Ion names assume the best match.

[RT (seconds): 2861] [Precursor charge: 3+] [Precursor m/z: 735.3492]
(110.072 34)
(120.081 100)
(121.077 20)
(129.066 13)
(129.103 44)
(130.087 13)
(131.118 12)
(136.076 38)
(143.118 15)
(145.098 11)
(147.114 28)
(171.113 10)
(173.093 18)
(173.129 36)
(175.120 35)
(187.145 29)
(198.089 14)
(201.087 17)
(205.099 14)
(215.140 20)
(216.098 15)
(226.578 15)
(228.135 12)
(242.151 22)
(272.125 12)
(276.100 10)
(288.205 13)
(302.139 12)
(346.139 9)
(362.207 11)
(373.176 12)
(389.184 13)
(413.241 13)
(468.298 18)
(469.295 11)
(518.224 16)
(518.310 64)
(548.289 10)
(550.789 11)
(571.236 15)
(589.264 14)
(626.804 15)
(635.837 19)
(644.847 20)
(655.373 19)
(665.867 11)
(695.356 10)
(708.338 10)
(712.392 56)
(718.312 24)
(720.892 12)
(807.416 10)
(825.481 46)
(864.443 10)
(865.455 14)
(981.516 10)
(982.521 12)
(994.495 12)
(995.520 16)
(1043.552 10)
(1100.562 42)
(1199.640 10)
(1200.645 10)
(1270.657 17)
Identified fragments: 175.120 y1; 518.310 y4; 655.373 y5; 712.392 y6; 825.481 y7; 413.241 y7 2+; 1043.552 y8; 1100.562 y9; 550.789 y9 2+; 1199.640 y10; 1270.657 y11; 635.837 y11 2+; 720.892 y13 2+; 129.066 b2; 216.098 b3; 695.356 y6-NH3; 198.089 b3-H2O; 143.118 internal-GI-CO; 171.113 internal-GI; 228.135 internal-AVG; 242.151 internal-GIA; 276.100 internal-GW[+31.9898]; 389.184 internal-GW[+31.9898]L; 110.072 imm. H; 120.081 imm. F; 1200.645 y10 iso1
Peptide matches:
  AGSM[+15.9949]DNGDGIAVGW[+31.9898]LGHPVFR, 90%
Modifications: oxidation on M4 and dioxidation on W14; Monoisotopic mass: 2203.0117 Da; Precursor error: +6.4 ppm; Intensity explained: 50%; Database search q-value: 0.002; Protein's organism: Arabidopsis thaliana; Order taken from the database: A1-G2, M4-D8, G9-I10, P18-F20

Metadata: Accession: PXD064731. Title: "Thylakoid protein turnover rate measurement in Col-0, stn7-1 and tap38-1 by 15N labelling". The sample under study is from Arabidopsis thaliana. Experimental condition: strain: Col-0; genotype: wild type; treatment: 15N metabolic labelling. Peptides were produced with trypsin as the protease. Recorded with HCD fragmentation (instrument: Orbitrap Exploris 240).